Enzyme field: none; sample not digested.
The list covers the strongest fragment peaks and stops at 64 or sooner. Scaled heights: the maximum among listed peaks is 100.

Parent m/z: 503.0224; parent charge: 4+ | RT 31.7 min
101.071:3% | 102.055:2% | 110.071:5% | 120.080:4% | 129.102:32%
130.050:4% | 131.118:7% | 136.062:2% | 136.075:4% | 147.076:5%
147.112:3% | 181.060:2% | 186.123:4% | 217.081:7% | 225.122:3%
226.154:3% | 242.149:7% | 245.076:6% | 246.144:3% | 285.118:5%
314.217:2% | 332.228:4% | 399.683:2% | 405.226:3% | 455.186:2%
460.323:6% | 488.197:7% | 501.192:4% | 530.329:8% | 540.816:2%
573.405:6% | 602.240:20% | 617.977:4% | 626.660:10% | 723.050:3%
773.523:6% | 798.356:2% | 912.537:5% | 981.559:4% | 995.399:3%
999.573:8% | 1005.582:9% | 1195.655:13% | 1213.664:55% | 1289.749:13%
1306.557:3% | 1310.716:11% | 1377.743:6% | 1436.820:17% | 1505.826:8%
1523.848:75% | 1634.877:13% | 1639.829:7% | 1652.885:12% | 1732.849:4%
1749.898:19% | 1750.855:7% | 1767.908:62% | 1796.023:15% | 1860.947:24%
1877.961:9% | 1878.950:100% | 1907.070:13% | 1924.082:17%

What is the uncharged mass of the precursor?
Applying (m/z − 1.00728) × 4 yields 2008.060 Da.

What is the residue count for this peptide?
Residues: 18.

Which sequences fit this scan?
LQDESFTRGSDSLIKGKK (confidence 99%)

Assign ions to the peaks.
* 147.112 = y1 +K
* 332.228 = y3 +GK
* 460.323 = y4 +K
* 573.405 = y5 +I
* 773.523 = y7 +SL
* 1289.749 = y12
* 1436.820 = y13 +F
* 1523.848 = y14 +S
* 1652.885 = y15 +E
* 1767.908 = y16 +D
* 242.149 = b2 +LQ
* 129.102 = y1-H2O
* 314.217 = y3-H2O
* 1505.826 = y14-H2O
* 1634.877 = y15-H2O
* 1749.898 = y16-H2O
* 1877.961 = y17-H2O
* 1878.950 = y17-NH3
* 225.122 = b2-NH3
* 1306.557 = b12-NH3
* 186.123 = internal-KG
* 217.081 = internal-ES
* 245.076 = internal-DE
* 405.226 = internal-FTR
* 101.071 = imm. Q
* 102.055 = imm. E
* 120.080 = imm. F

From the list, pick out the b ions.
b2.

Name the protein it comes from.
Prohibitin-2 (PHB2, Q2HJ97), residues 282 to 299.

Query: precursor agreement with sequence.
The m/z calculates to 503.0220, so the error is +0.8 ppm.